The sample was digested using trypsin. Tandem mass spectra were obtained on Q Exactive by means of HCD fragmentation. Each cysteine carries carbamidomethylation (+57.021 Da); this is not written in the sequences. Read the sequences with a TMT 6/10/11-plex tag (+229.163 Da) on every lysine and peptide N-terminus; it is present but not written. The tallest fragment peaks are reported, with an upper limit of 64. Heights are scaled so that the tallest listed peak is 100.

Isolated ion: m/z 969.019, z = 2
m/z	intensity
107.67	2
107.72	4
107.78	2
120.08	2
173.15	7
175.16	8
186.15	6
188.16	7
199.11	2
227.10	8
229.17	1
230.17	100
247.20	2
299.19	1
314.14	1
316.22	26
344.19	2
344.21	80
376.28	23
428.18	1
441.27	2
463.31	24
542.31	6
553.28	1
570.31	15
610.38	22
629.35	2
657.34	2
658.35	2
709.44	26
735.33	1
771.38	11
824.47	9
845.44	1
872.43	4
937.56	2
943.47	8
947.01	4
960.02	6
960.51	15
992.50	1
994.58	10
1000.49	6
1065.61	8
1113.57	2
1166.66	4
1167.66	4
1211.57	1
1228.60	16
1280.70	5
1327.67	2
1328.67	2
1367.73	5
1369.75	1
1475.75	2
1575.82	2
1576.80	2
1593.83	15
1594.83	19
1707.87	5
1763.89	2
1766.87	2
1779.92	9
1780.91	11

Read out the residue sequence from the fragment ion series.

With m/z 969.019 and charge 2+, the precursor has a neutral mass of 1936.023 Da.

y ladder, starting at 19.018 for water plus a proton, read from the C-terminus:
y1 376.28: +357.26 = K(+229.16)
y2 463.31: +87.03 = S
y3 610.38: +147.07 = F
y4 709.44: +99.06 = V
y5 824.47: +115.03 = D
y6 937.56: +113.09 = L/I
y7 994.58: +57.02 = G
y8 1065.61: +71.03 = A
y9 1166.66: +101.05 = T
y10 1280.70: +114.04 = N
y11 1367.73: +87.03 = S
y13 1593.83: +226.10 = a gap (could be E + P, in either order)
The last y ion falls 343.20 short of MH+, which corresponds to N with the terminal +229.16

Reading the b ions from the N-terminus, with a proton (1.007) as the start:
b1 344.21: +343.20 = N with the terminal +229.16
b2 441.27: +97.06 = P
b3 570.31: +129.04 = E
b4 657.34: +87.03 = S
b5 771.38: +114.04 = N
b6 872.43: +101.05 = T
b7 943.47: +71.04 = A
b8 1000.49: +57.02 = G
b9 1113.57: +113.08 = L/I
b10 1228.60: +115.03 = D
b11 1327.67: +99.07 = V
Difference between MH+ less water and the last b ion: 591.35 = a gap, not read here

The assignment is NPESNTAGLDVFSK, and calculation gives its mass as 1936.031 Da. Telling L from I takes more than these masses.

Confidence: 0.99
Fragment matches: 120.08 imm. F, 199.11 internal PE-CO, 227.10 internal PE, 230.17 cleaved tag, 314.14 internal PES, 316.22 a1, 344.21 b1, 376.28 y1, 428.18 internal PESN, 441.27 b2, 463.31 y2, 542.31 a3, 553.28 b3-NH3, 570.31 b3, 610.38 y3, 629.35 a4, 657.34 b4, 709.44 y4, 771.38 b5, 824.47 y5, 872.43 b6, 937.56 y6, 943.47 b7, 960.02 precursor-H2O²⁺, 960.51 precursor-NH3²⁺, 994.58 y7, 1000.49 b8, 1065.61 y8, 1113.57 b9, 1166.66 y9, 1167.66 y9 isotope, 1211.57 b10-NH3, 1228.60 b10, 1280.70 y10, 1327.67 b11, 1328.67 b11 isotope, 1367.73 y11, 1575.82 y13-H2O, 1576.80 y13-NH3, 1593.83 y13, 1594.83 y13 isotope